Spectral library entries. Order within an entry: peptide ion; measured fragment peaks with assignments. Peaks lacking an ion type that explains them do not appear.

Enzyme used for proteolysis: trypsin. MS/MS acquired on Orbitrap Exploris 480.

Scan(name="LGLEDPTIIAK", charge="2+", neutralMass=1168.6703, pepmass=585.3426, peakList=[(129.1021, 54, "y1-H2O"), (143.1174, 61, "a2"), (171.1128, 61, "b2"), (215.1387, 35, "internal TI"), (218.1495, 28, "y2"), (284.1967, 21, "b3"), (312.1915, 23, "internal PTI"), (331.2341, 29, "y3"), (642.4180, 100, "y6"), (757.4467, 49, "y7"), (886.4900, 60, "y8"), (1056.5956, 41, "y10")])
Estimated probability: 0.99